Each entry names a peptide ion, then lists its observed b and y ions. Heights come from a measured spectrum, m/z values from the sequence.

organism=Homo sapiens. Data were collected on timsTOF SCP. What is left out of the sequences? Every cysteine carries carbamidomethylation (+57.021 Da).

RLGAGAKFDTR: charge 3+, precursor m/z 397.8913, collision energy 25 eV
276.167 = 799 (y2); 327.214 = 400 (b3); 333.682 = 999 (y5++); 369.201 = 246 (y6++)
391.194 = 526 (y3); 398.251 = 559 (b4); 401.240 = 846 (b8++); 433.230 = 73 (y8++)
455.272 = 133 (b5); 458.754 = 646 (b9++); 509.277 = 599 (b10++); 526.310 = 833 (b6)
538.262 = 793 (y4); 654.405 = 413 (b7); 666.357 = 493 (y5); 737.394 = 453 (y6)
794.416 = 999 (y7); 801.473 = 466 (b8); 1017.548 = 60 (b10)

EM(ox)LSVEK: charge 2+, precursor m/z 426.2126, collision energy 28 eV
276.155 = 999 (y2); 375.224 = 709 (y3); 462.256 = 830 (y4); 575.340 = 637 (y5)
722.375 = 967 (y6)

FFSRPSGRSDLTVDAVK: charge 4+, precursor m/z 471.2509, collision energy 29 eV
246.181 = 940 (y2); 317.218 = 656 (y3); 432.245 = 445 (y4); 531.314 = 365 (y5)
552.306 = 605 (y10++); 569.275 = 999 (b10++); 632.361 = 759 (y6); 672.859 = 715 (y13++)
676.341 = 635 (b12++); 745.445 = 576 (y7); 783.389 = 744 (b14++); 818.908 = 445 (b15++)

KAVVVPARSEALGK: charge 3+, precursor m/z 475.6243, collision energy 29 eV
317.218 = 354 (y3); 398.276 = 449 (b4); 464.764 = 898 (y9++); 514.298 = 993 (y10++)
517.298 = 320 (y5); 554.827 = 797 (b11++); 563.833 = 999 (y11++); 613.367 = 606 (y12++)
831.468 = 432 (y8); 928.521 = 511 (y9); 1126.658 = 56 (y11)

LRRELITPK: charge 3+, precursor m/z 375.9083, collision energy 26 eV
244.166 = 232 (y2); 278.172 = 149 (b4++); 334.714 = 252 (b5++); 391.256 = 206 (b6++)
441.780 = 999 (b7++); 668.420 = 43 (b5)

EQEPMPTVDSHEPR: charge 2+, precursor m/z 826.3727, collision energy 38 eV
258.108 = 680 (b2); 272.172 = 957 (y2); 387.151 = 999 (b3); 401.214 = 495 (y3)
484.204 = 915 (b4); 538.273 = 621 (y4); 615.244 = 806 (b5); 625.305 = 747 (y5)
740.332 = 865 (y6); 940.448 = 806 (y8); 1037.501 = 697 (y9); 1265.594 = 369 (y11)
1394.637 = 327 (y12)

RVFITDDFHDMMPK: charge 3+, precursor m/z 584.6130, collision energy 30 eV
244.166 = 558 (y2); 375.206 = 591 (y3); 379.670 = 774 (y6++); 403.245 = 375 (b3)
453.204 = 737 (y7++); 506.247 = 174 (y4); 510.717 = 506 (y8++); 516.329 = 375 (b4)
566.283 = 544 (b9++); 617.377 = 235 (b5); 621.273 = 394 (y5); 623.796 = 999 (b10++)
675.297 = 708 (y11++); 689.316 = 600 (b11++); 732.404 = 272 (b6); 754.837 = 497 (b12++)
758.332 = 267 (y6); 803.363 = 370 (b13++); 847.431 = 324 (b7); 994.499 = 206 (b8)
1135.455 = 235 (y9); 1236.502 = 253 (y10)

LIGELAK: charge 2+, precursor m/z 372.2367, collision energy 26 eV
218.150 = 800 (y2); 331.234 = 838 (y3); 413.239 = 470 (b4); 460.277 = 66 (y4)
517.298 = 999 (y5); 630.382 = 455 (y6)

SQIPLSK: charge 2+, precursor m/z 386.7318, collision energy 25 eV
216.098 = 197 (b2); 234.145 = 362 (y2); 329.182 = 104 (b3); 347.229 = 255 (y3)
444.282 = 999 (y4); 557.366 = 415 (y5); 685.424 = 123 (y6)

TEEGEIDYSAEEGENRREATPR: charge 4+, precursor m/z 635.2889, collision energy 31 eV
360.140 = 70 (b3); 417.162 = 999 (b4); 546.204 = 601 (b5); 593.308 = 695 (y10++)